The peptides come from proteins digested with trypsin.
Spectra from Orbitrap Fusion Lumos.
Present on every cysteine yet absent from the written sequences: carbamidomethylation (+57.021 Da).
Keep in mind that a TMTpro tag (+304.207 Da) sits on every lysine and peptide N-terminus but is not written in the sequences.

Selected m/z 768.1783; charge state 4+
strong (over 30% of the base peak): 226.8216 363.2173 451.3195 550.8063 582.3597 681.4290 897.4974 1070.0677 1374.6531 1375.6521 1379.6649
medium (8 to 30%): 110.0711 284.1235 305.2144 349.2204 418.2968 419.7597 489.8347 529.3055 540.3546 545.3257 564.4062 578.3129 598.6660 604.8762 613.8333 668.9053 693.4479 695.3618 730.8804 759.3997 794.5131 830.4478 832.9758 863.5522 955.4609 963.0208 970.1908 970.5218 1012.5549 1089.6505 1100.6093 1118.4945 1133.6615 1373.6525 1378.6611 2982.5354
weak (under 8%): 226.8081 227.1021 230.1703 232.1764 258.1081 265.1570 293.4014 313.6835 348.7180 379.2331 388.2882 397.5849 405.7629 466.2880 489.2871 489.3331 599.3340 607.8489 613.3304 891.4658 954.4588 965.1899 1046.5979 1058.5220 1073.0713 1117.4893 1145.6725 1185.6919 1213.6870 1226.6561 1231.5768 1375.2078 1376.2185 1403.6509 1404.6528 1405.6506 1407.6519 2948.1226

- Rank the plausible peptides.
  #1 AGKITEQEAQEMVDHLVMK (99%)

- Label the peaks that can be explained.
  [(451.3195, "y(1) +K"), (582.3597, "y(2) +M"), (681.4290, "y(3) +V"), (794.5131, "y(4) +L"), (466.2880, "y(5)++ +H"), (1046.5979, "y(6) +D"), (1145.6725, "y(7) +V"), (489.8347, "b(4)++"), (540.3546, "b(5)++ +T"), (604.8762, "b(6)++ +E"), (668.9053, "b(7)++ +Q"), (832.9758, "b(10)++ +EAQ"), (897.4974, "b(11)++ +E"), (963.0208, "b(12)++ +M"), (1012.5549, "b(13)++ +V"), (1070.0677, "b(14)++ +D"), (759.3997, "b(15)+++ +H"), (110.0711, "imm(H)"), (305.2144, "intact tag")]

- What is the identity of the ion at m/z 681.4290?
  m/z 681.4290 is assigned as y(3), that is, the last 3 residues (VMK), charge 1+.

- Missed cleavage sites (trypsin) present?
  1 altogether: after K3.